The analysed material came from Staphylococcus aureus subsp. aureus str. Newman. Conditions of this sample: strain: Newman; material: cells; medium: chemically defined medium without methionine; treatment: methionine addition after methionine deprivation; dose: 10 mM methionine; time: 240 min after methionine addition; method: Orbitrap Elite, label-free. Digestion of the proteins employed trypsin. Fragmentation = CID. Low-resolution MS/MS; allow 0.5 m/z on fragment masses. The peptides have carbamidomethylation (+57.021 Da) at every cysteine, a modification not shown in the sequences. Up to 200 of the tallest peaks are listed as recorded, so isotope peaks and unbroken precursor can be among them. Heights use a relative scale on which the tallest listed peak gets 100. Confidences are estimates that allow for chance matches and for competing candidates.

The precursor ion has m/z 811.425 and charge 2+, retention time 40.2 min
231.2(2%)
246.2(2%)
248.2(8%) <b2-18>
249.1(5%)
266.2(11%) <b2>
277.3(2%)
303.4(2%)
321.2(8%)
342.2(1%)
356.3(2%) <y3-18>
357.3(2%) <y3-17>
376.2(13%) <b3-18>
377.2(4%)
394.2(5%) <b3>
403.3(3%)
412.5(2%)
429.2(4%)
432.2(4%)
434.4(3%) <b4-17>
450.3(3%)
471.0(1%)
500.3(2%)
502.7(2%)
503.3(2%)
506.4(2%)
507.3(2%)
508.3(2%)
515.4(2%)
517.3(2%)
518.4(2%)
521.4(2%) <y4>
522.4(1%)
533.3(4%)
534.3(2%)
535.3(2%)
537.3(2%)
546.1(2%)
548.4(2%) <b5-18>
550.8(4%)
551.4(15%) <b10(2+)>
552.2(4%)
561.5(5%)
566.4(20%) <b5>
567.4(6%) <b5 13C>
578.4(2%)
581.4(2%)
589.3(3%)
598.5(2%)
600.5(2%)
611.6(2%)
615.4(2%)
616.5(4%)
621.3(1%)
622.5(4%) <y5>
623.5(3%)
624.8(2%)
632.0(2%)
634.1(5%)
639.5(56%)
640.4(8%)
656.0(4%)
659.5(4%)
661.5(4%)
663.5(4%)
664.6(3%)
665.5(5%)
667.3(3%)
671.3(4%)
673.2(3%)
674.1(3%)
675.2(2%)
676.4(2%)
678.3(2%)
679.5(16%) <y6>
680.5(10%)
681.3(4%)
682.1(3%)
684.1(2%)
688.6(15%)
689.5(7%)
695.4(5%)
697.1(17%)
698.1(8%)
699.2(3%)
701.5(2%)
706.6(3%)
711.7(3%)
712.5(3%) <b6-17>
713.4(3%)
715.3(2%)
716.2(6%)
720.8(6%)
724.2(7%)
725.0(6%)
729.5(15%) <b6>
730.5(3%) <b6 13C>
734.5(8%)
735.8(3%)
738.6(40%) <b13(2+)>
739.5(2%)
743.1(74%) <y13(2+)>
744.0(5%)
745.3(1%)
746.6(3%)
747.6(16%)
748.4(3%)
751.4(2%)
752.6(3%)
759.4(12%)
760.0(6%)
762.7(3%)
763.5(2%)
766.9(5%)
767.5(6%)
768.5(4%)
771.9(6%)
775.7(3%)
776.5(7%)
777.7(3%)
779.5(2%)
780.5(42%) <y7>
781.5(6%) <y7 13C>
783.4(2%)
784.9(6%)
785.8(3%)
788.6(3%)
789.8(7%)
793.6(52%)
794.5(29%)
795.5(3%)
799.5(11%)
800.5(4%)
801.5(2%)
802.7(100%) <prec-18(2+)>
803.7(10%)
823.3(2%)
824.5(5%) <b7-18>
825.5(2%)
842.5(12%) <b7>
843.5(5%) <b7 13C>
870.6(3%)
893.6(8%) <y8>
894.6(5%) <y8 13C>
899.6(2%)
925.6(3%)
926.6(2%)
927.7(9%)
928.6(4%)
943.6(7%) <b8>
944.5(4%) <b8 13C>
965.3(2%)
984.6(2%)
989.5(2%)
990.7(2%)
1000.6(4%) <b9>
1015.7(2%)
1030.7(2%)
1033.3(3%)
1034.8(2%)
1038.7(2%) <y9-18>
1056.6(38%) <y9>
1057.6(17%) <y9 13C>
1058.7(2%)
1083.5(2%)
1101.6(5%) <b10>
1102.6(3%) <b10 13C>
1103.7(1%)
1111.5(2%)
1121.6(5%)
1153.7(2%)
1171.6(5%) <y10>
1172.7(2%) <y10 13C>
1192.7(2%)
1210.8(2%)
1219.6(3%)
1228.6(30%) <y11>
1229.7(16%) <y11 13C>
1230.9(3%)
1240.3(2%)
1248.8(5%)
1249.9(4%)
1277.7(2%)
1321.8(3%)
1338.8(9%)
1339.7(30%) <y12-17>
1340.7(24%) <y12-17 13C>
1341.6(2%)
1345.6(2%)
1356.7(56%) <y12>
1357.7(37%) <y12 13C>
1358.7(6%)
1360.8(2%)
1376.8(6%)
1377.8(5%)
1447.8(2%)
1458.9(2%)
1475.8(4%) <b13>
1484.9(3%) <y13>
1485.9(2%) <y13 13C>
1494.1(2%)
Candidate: HKQGDYITGTFQVK, 99%
Mods: none | Formula: C73H112N20O22 | Monoisotopic mass: 1620.8260 Da | Explained intensity: 51% | Bonds covered: 11 of 13 | Measured neutral mass: 1620.835 Da | Stretches of unproven order: F11-V13